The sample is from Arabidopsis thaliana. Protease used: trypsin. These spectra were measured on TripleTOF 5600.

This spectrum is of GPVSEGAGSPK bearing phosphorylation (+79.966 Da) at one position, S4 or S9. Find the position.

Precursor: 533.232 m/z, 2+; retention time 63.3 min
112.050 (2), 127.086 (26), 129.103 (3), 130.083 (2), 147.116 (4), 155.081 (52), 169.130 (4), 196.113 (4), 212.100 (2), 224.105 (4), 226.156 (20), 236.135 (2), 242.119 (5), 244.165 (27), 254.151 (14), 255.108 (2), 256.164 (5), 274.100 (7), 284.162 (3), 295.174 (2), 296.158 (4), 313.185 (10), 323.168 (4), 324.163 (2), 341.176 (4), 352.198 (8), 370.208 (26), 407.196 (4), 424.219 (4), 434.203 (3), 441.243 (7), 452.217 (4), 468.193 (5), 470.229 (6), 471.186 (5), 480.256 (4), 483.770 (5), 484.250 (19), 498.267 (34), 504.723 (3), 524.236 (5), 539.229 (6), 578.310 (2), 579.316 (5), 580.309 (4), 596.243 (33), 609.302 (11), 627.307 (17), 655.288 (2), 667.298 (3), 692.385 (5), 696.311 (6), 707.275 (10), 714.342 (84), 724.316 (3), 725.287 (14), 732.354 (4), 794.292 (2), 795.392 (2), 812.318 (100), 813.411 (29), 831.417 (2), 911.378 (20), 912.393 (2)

site: S9 | peptide: GPVSEGAGS[Phospho]PK. The observation of b5 at 470.229, y6 at 596.243 and y7 at 725.287 is consistent with S9 and inconsistent with S4.

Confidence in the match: high, 99%
Identified fragments:
y1: 147.116
y2: 244.165
y4: 468.193
y5: 539.229
y6: 596.243
y7: 725.287
y8: 812.318
y9: 911.378
y10²⁺: 504.723
b2: 155.081
b3: 254.151
b4: 341.176
b5: 470.229
y1-H2O: 129.103
y3-H3PO4: 313.185
y4-H3PO4: 370.208
y5-H3PO4: 441.243
y6-H3PO4: 498.267
y7-H3PO4: 627.307
y7-H2O: 707.275
y8-H3PO4: 714.342
y8-H2O: 794.292
y9-H3PO4: 813.411
b3-H2O: 236.135
b4-H2O: 323.168
b5-H2O: 452.217
b9-H3PO4: 724.316
a2: 127.086
a3: 226.156
prec-H3PO4²⁺: 484.250
prec-H2O²⁺: 524.236
internal PVS: 284.162